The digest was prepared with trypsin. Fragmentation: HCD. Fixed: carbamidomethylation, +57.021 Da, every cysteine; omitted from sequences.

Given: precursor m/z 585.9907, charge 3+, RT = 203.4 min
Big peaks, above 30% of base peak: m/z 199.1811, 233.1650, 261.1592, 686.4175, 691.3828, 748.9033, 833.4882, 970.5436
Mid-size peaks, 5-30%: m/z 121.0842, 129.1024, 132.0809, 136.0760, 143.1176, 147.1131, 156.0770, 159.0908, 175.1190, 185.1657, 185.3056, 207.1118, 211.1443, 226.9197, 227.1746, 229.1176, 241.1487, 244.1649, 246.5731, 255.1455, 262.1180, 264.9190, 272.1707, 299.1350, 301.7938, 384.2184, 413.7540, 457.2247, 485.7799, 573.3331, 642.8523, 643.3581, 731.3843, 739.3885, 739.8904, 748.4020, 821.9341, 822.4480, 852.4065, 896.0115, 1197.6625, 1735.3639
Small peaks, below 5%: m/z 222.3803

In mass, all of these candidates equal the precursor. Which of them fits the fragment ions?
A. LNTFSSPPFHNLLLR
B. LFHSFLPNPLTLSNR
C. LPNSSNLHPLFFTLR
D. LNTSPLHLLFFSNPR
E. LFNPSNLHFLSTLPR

E
Compare the matched b and y ions: 2 for A, 4 for B, 3 for C, 3 for D and 13 for E.

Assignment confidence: confident, 99%
Explained peaks: 175.1190 [y1], 211.1443 [int. LP], 233.1650 [a2], 255.1455 [y2-NH3], 261.1592 [b2], 262.1180 [int. FN], 272.1707 [y2], 299.1350 [int. NPS], 485.7799 [y8++], 573.3331 [y5], 642.8523 [y11++], 643.3581 [y11++ iso1], 686.4175 [y6], 691.3828 [y12++], 739.3885 [y13-H2O++], 739.8904 [y13-NH3++], 748.4020 [y13++], 748.9033 [y13++ iso1], 821.9341 [y14++], 833.4882 [y7], 970.5436 [y8], 1197.6625 [y10]